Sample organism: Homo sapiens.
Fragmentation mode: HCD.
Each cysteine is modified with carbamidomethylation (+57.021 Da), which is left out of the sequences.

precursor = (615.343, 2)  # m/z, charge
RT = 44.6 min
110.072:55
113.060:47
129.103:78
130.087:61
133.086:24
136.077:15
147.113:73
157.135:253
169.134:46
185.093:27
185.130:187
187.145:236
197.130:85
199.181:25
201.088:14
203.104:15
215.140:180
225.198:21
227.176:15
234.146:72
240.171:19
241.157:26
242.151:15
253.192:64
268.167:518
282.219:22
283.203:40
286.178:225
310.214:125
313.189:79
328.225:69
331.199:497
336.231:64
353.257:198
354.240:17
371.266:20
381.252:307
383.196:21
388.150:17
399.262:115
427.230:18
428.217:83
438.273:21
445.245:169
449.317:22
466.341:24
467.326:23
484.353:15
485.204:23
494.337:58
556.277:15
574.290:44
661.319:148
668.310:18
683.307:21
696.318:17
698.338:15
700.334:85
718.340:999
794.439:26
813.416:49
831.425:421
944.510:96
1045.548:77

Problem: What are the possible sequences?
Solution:
  ALTLLGSENPSK, 99%

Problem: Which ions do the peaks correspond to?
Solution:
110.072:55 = ?
113.060:47 = ?
129.103:78 = y1-H2O
130.087:61 = y1-NH3
133.086:24 = ?
136.077:15 = ?
147.113:73 = y1
157.135:253 = a2
169.134:46 = ?
185.093:27 = internal PS
185.130:187 = b2
187.145:236 = internal LT-CO
197.130:85 = internal LT-H2O
199.181:25 = internal LL-CO
201.088:14 = ?
203.104:15 = ?
215.140:180 = internal LT
225.198:21 = ?
227.176:15 = internal LL
234.146:72 = y2
240.171:19 = ?
241.157:26 = ?
242.151:15 = ?
253.192:64 = ?
268.167:518 = b3-H2O
282.219:22 = ?
283.203:40 = ?
286.178:225 = b3
310.214:125 = internal LTL-H2O
313.189:79 = y3-H2O
328.225:69 = internal LTL
331.199:497 = y3
336.231:64 = ?
353.257:198 = ?
354.240:17 = ?
371.266:20 = a4
381.252:307 = b4-H2O
383.196:21 = ?
388.150:17 = internal GSEN
399.262:115 = b4
427.230:18 = y4-H2O
428.217:83 = y4-NH3
438.273:21 = ?
445.245:169 = y4
449.317:22 = ?
466.341:24 = ?
467.326:23 = ?
484.353:15 = ?
485.204:23 = ?
494.337:58 = b5-H2O
556.277:15 = y5-H2O
574.290:44 = y5
661.319:148 = y6
668.310:18 = ?
683.307:21 = ?
696.318:17 = ?
698.338:15 = ?
700.334:85 = y7-H2O
718.340:999 = y7
794.439:26 = ?
813.416:49 = y8-H2O
831.425:421 = y8
944.510:96 = y9
1045.548:77 = ?